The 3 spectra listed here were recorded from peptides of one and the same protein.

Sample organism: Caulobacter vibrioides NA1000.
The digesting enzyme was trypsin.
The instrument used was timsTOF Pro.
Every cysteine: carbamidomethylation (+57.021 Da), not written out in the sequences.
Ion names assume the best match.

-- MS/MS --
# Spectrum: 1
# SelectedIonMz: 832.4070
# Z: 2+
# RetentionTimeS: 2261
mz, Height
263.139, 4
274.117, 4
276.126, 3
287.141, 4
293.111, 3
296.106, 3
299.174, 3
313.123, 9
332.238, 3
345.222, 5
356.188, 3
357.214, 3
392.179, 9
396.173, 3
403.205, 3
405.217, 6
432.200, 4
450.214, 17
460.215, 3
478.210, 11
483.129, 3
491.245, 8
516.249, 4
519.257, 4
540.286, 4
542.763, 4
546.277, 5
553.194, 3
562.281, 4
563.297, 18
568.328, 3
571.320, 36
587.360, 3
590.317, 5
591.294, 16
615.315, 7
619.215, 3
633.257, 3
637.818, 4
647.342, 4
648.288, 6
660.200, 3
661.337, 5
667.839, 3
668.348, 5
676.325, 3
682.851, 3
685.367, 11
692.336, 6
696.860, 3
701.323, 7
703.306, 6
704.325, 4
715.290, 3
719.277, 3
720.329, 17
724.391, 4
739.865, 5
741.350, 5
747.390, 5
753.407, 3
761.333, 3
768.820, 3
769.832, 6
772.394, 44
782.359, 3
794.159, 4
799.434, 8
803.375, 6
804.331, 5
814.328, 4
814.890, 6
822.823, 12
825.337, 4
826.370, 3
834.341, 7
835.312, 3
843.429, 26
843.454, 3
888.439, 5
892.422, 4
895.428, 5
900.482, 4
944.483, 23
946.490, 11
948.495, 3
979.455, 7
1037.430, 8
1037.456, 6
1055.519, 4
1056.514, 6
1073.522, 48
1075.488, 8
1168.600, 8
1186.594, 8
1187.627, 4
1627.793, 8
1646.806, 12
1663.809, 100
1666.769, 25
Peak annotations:
274.117	b2
313.123	b3-H2O
345.222	y3
405.217	int SGFI
450.214	a4
478.210	b4
563.297	a5
571.320	y5
591.294	b5
668.348	y6-NH3
685.367	y6
692.336	a6
720.329	b6
772.394	y7
803.375	b7-H2O
843.429	y8
892.422	b8
944.483	y9
979.455	b9
1055.519	y10-H2O
1056.514	y10-NH3
1073.522	y10
1075.488	b10-H2O
1168.600	y11-H2O
1186.594	y11
1663.809	precursor
Putative IDs:
- WSGFIETASNPEGLR (confidence 99%)
Likely co-fragmented peptide: VYEVVGDTPDLDIAR, charge 2, m/z 831.42; its peaks: b2 263.139, b3 392.179, b5 590.317, b6 647.342, y7 799.434, y8 900.482

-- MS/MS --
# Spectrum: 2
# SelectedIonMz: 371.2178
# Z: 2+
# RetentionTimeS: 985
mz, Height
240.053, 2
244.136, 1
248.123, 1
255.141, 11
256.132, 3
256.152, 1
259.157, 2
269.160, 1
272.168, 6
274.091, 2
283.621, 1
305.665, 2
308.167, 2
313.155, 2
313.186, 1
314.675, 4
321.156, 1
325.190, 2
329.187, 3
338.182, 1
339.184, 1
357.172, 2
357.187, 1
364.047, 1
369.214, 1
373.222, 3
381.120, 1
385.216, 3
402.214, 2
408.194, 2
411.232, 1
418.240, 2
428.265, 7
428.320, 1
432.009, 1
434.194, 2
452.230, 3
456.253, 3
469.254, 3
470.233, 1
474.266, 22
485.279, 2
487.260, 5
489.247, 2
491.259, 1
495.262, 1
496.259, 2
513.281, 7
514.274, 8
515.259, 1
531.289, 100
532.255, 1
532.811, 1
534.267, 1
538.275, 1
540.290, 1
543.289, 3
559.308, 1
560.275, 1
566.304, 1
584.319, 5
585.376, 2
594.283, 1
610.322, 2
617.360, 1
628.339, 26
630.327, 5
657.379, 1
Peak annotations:
255.141	y2-NH3
256.132	int PGT
272.168	y2
305.665	y6-H2O++
314.675	y6++
369.214	b4
373.222	y3
456.253	y4-H2O
474.266	y4
513.281	y5-H2O
531.289	y5
610.322	y6-H2O
628.339	y6
Putative IDs:
- LPGTTPR (confidence 99%)

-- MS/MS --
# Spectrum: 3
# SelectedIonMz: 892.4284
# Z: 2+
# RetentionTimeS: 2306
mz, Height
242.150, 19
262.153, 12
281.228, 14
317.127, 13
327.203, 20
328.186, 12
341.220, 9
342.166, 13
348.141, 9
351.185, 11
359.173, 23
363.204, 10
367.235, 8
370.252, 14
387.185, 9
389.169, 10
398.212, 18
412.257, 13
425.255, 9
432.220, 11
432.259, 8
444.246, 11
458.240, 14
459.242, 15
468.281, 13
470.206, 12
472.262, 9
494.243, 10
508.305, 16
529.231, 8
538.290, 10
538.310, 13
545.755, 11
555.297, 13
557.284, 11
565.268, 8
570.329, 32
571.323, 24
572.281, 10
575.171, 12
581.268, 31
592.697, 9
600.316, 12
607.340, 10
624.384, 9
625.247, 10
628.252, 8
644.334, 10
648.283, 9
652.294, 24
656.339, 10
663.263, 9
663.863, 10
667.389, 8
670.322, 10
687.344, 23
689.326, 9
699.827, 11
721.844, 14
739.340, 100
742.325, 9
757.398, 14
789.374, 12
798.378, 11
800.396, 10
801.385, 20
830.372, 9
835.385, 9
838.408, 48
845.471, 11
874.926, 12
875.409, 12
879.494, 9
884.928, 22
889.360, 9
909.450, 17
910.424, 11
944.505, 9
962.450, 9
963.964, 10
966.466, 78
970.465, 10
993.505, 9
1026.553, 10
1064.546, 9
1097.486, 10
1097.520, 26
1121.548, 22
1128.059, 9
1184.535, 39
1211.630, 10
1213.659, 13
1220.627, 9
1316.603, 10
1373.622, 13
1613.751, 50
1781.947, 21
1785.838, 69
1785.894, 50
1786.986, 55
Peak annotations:
317.127	int QGM
359.173	int MGAV
412.257	b4
494.243	y4
581.268	y5
600.316	b6
652.294	y6
670.322	b7-NH3
687.344	b7
739.340	y7
742.325	y15-NH3++
798.378	y16-H2O++
838.408	y8
875.409	b9
909.450	y9
966.466	y10
1097.520	y11
1184.535	y12
1613.751	y16
Putative IDs:
- VALQGMSMGAVSASDFGR (confidence 99%)

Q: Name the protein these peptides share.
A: Endoglucanase H (CCNA_02137, A0A0H3C9N9).

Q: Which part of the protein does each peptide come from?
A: LPGTTPR (211-217), WSGFIETASNPEGLR (893-907), VALQGMSMGAVSASDFGR (908-925).

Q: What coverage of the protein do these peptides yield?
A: The protein has 958 residues and they cover 40 of them (4%).